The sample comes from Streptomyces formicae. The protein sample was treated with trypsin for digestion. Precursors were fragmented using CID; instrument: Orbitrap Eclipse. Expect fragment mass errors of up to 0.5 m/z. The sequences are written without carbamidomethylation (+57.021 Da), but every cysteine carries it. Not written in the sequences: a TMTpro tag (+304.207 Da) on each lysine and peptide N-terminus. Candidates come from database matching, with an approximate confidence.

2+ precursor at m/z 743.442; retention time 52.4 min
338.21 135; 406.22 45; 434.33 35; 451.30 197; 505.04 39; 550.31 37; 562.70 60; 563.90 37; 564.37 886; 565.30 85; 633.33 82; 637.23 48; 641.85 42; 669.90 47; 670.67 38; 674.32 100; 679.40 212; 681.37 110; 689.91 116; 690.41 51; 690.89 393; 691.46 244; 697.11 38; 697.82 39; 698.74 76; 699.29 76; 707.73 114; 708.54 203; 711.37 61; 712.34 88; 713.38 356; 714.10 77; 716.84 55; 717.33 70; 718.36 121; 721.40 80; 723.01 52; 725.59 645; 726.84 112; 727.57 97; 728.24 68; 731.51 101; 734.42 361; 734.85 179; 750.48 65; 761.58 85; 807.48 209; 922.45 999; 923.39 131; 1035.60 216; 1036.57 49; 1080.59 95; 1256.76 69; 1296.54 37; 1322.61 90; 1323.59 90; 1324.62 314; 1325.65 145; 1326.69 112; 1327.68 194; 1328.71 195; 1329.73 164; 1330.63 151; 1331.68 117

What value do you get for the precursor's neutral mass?
It comes to 1484.869 Da, via (m/z − 1.00728) × 2.

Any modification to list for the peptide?
No, nothing to report.

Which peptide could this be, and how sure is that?
TGSSVADIK
Estimated confidence: 0.99

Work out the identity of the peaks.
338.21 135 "n/a"; 406.22 45 "b(1)"; 434.33 35 "y(1)-17"; 451.30 197 "y(1)"; 505.04 39 "n/a"; 550.31 37 "b(3)"; 562.70 60 "n/a"; 563.90 37 "n/a"; 564.37 886 "y(2)"; 565.30 85 "y(2) iso1"; 633.33 82 "n/a"; 637.23 48 "b(4)"; 641.85 42 "n/a"; 669.90 47 "n/a"; 670.67 38 "n/a"; 674.32 100 "n/a"; 679.40 212 "y(3)"; 681.37 110 "n/a"; 689.91 116 "n/a"; 690.41 51 "n/a"; 690.89 393 "n/a"; 691.46 244 "n/a"; 697.11 38 "n/a"; 697.82 39 "n/a"; 698.74 76 "n/a"; 699.29 76 "n/a"; 707.73 114 "n/a"; 708.54 203 "n/a"; 711.37 61 "n/a"; 712.34 88 "n/a"; 713.38 356 "n/a"; 714.10 77 "n/a"; 716.84 55 "n/a"; 717.33 70 "n/a"; 718.36 121 "b(5)-18"; 721.40 80 "n/a"; 723.01 52 "n/a"; 725.59 645 "n/a"; 726.84 112 "n/a"; 727.57 97 "n/a"; 728.24 68 "n/a"; 731.51 101 "n/a"; 734.42 361 "parent-18^2"; 734.85 179 "n/a"; 750.48 65 "y(4)"; 761.58 85 "n/a"; 807.48 209 "b(6)"; 922.45 999 "b(7)"; 923.39 131 "b(7) iso1"; 1035.60 216 "b(8)"; 1036.57 49 "b(8) iso1"; 1080.59 95 "y(8)"; 1256.76 69 "n/a"; 1296.54 37 "n/a"; 1322.61 90 "n/a"; 1323.59 90 "n/a"; 1324.62 314 "n/a"; 1325.65 145 "n/a"; 1326.69 112 "n/a"; 1327.68 194 "n/a"; 1328.71 195 "n/a"; 1329.73 164 "n/a"; 1330.63 151 "n/a"; 1331.68 117 "n/a"

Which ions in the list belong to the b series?
b1, b3, b4, b6, b7 and b8.

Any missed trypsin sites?
Missed sites: 0.

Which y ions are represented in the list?
y1, y2, y3, y4 and y8.

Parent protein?
Malate dehydrogenase (mdh, A0A291QDZ5), residues 172 to 180.